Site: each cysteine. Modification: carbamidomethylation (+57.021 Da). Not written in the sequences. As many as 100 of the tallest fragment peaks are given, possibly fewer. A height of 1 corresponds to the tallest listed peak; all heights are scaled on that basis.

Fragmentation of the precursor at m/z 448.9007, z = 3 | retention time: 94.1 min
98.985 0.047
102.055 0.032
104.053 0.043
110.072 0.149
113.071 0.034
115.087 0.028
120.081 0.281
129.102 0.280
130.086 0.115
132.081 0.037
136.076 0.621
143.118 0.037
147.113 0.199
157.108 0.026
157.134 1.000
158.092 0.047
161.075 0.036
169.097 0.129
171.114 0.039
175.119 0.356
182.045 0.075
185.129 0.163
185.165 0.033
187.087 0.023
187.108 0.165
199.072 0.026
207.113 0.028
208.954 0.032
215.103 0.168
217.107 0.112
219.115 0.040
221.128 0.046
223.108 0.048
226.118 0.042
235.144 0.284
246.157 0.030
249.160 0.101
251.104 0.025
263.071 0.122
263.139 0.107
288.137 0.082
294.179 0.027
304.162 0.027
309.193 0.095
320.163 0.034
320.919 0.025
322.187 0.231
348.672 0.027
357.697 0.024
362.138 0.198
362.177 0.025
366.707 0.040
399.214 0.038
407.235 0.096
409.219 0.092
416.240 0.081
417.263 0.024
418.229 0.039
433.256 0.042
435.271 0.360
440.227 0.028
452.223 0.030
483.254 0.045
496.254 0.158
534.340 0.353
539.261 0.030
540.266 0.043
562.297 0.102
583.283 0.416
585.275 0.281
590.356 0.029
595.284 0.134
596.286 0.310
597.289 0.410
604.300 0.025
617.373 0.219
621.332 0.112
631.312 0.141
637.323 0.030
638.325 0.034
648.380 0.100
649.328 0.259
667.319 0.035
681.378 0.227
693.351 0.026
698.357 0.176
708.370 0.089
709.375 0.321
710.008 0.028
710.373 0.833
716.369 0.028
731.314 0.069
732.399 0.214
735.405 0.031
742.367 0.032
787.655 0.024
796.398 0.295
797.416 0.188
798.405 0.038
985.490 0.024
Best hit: RYLESLSSYAR
Assignment confidence: 99%
Next best: none
PTMs: none | Molecular formula: C59H93N17O19 | Monoisotopic mass: 1343.6834 Da | Error: -2.3 ppm | Explained intensity: 18% | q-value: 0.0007 | Protein: UvrABC system protein A (uvrA, P56474) | Residues: 52-62 | Protein's organism: Helicobacter pylori | Residues the ladder does not order: R1-L3
Fragment annotation: 102.055 is immonium E, 136.076 is immonium Y, 157.108 is y1-H2O, 158.092 is y1-NH3, 175.119 is y1, 246.157 is y2, 409.219 is y3, 433.256 is b3, 496.254 is y4, 562.297 is b4, 583.283 is y5, 621.332 is a5, 649.328 is b5

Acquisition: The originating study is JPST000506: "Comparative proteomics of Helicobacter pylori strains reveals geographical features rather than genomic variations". Sample details: organism: Helicobacter pylori. The proteins had been digested by trypsin.